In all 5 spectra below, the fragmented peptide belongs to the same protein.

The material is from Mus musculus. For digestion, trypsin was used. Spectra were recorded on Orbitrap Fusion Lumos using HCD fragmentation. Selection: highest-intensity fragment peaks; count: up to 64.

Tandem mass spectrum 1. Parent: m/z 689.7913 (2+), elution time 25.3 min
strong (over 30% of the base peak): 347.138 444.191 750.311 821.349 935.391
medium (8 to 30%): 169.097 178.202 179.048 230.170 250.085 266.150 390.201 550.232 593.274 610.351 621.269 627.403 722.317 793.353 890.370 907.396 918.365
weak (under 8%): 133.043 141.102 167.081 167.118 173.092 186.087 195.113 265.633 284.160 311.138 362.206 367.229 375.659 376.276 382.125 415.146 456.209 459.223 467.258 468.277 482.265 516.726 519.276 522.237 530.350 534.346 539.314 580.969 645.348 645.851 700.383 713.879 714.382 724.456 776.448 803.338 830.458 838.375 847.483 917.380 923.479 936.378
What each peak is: 179.048 = y1 | 250.085 = y2 | 347.138 = y3 | 444.191 = y4 | 390.201 = b1 | 550.232 = b2 | 621.269 = b3 | 750.311 = b4 | 821.349 = b5 | 935.391 = b6 | 803.338 = b5-H2O | 917.380 = b6-H2O | 918.365 = b6-NH3 | 362.206 = a1 | 522.237 = a2 | 593.274 = a3 | 722.317 = a4 | 793.353 = a5 | 907.396 = a6 | 141.102 = int PA-CO | 167.118 = int PP-CO | 169.097 = int PA | 186.087 = int AN | 195.113 = int PP | 266.150 = int PPA | 133.043 = immonium C(cam) | 230.170 = cleaved tag
Plausible peptides:
1. [TMT6plex]-C[Carbamidomethyl]C[Carbamidomethyl]AEANPPAC[Carbamidomethyl] (high)

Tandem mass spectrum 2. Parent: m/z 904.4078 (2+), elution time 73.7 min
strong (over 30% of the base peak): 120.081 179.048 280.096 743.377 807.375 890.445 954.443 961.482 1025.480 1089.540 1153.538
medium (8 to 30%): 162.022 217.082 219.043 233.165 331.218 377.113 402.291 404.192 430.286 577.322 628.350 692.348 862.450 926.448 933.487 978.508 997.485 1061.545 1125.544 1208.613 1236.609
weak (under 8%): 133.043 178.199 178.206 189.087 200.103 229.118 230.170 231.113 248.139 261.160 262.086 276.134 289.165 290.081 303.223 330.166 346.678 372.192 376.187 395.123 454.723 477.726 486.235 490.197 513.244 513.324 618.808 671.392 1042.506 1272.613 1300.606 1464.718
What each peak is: 179.048 = y1 | 280.096 = y2 | 395.123 = y3 | 331.218 = b1 | 430.286 = b2 | 577.322 = b3 | 692.348 = b4 | 807.375 = b5 | 954.443 = b6 | 1025.480 = b7 | 1153.538 = b8 | 1300.606 = b9 | 262.086 = y2-H2O | 377.113 = y3-H2O | 490.197 = y4-H2O | 513.324 = b3-CH4SO | 628.350 = b4-CH4SO | 743.377 = b5-CH4SO | 890.445 = b6-CH4SO | 961.482 = b7-CH4SO | 1089.540 = b8-CH4SO | 1236.609 = b9-CH4SO | 1464.718 = b11-CH4SO | 303.223 = a1 | 402.291 = a2 | 926.448 = a6 | 997.485 = a7 | 1125.544 = a8 | 1272.613 = a9 | 189.087 = int DT-CO | 200.103 = int AQ | 217.082 = int DT | 229.118 = int LD | 233.165 = int FL-CO | 248.139 = int QF-CO | 261.160 = int FL | 276.134 = int QF | 330.166 = int LDT | 376.187 = int FLD | 120.081 = immonium F | 133.043 = immonium C(cam) | 230.170 = cleaved tag
Plausible peptides:
1. [TMT6plex]-TVM[Oxidation]DDFAQFLDTC[Carbamidomethyl] (high)

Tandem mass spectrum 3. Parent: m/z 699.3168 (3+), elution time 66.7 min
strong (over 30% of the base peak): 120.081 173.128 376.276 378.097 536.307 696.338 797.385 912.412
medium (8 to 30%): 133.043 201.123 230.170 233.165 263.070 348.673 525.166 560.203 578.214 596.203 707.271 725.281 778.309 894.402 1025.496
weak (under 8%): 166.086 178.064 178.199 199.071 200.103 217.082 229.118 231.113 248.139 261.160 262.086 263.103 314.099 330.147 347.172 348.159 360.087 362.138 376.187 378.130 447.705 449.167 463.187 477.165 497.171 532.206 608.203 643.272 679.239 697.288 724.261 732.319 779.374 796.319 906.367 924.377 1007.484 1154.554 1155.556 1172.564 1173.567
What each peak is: 376.276 = y1 | 536.307 = y2 | 696.338 = y3 | 348.673 = y3++ | 797.385 = y4 | 912.412 = y5 | 1025.496 = y6 | 1172.564 = y7 | 201.123 = b2 | 348.159 = b3 | 463.187 = b4 | 578.214 = b5 | 725.281 = b6 | 796.319 = b7 | 924.377 = b8 | 779.374 = y4-H2O | 894.402 = y5-H2O | 447.705 = y5-H2O++ | 1007.484 = y6-H2O | 1154.554 = y7-H2O | 330.147 = b3-H2O | 560.203 = b5-H2O | 707.271 = b6-H2O | 732.319 = b7-CH4SO | 778.309 = b7-H2O | 906.367 = b8-H2O | 173.128 = a2 | 697.288 = a6 | 199.071 = int DT-H2O | 200.103 = int AQ | 217.082 = int DT | 229.118 = int LD | 233.165 = int FL-CO | 261.160 = int FL | 262.086 = int TC[Carbamidomethyl] | 263.070 = int M[Oxidation]D | 263.103 = int DF | 347.172 = int FAQ | 362.138 = int VM[Oxidation]D | 376.187 = int FLD | 378.097 = int M[Oxidation]DD | 378.130 = int DDF | 449.167 = int DDFA | 477.165 = int VM[Oxidation]DD | 525.166 = int M[Oxidation]DDF | 120.081 = immonium F | 133.043 = immonium C(cam) | 230.170 = cleaved tag | 1155.556 = y7-H2O M+1 | 1173.567 = y7 M+1
Plausible peptides:
1. TVM[Oxidation]DDFAQFLDTC[Carbamidomethyl]C[Carbamidomethyl]K[TMT6plex] (high)

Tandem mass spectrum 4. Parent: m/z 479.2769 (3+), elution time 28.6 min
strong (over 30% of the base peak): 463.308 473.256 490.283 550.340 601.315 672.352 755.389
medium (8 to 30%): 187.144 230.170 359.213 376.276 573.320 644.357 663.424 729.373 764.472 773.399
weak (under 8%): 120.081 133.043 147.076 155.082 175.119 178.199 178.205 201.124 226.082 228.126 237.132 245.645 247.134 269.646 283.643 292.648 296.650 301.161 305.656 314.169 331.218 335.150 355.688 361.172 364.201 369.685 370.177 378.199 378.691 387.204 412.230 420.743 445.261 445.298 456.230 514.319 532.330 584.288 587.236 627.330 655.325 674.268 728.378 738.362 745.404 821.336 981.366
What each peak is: 376.276 = y1 | 463.308 = y2 | 550.340 = y3 | 663.424 = y4 | 764.472 = y5 | 359.213 = b1 | 473.256 = b2 | 601.315 = b3 | 672.352 = b4 | 773.399 = b5 | 445.298 = y2-H2O | 532.330 = y3-H2O | 456.230 = b2-NH3 | 584.288 = b3-NH3 | 655.325 = b4-NH3 | 755.389 = b5-H2O | 331.218 = a1 | 445.261 = a2 | 573.320 = a3 | 644.357 = a4 | 745.404 = a5 | 201.124 = int IS | 230.170 = cleaved tag
Plausible peptides:
1. [TMT6plex]-ENQATISSK[TMT6plex] (high)

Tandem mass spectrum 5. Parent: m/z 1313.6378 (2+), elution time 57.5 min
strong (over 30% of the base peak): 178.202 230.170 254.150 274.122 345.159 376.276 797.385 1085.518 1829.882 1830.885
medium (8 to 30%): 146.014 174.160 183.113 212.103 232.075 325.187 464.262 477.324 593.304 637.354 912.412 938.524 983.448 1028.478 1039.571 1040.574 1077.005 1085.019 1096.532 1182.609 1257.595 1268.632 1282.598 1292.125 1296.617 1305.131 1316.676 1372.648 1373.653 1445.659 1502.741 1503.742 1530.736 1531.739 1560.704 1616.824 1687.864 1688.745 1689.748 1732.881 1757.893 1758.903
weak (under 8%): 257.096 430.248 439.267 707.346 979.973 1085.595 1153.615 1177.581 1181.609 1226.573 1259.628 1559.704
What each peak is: 376.276 = y1 | 477.324 = y2 | 637.354 = y3 | 797.385 = y4 | 912.412 = y5 | 983.448 = y6 | 1096.532 = y7 | 1282.598 = y9 | 1445.659 = y10 | 1559.704 = y11 | 1688.745 = y12 | 1085.019 = y16++ | 274.122 = b2 | 345.159 = b3 | 938.524 = b8 | 1181.609 = b10 | 1530.736 = b13 | 1829.882 = b16 | 1153.615 = a10 | 1502.741 = a13 | 1305.131 = p-NH3++ | 212.103 = int PN | 232.075 = int C[Carbamidomethyl]A | 325.187 = int IPN | 230.170 = cleaved tag | 1182.609 = b10 M+1 | 1503.742 = a13 M+1 | 1531.739 = b13 M+1 | 1560.704 = y11 M+1 | 1689.748 = y12 M+1
Plausible peptides:
1. LC[Carbamidomethyl]AIPNLRENYGELADC[Carbamidomethyl]C[Carbamidomethyl]TK[TMT6plex] (high)

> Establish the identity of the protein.
Albumin (Alb, P07724).

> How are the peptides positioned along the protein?
LCAIPNLRENYGELADCCTK (98-117), ENQATISSK (290-298), CCAEANPPAC (384-393), TVMDDFAQFLDTC (570-582), TVMDDFAQFLDTCCK (570-584).

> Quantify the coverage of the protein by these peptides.
The peptides include 54 of the 608 residues of the protein (9%).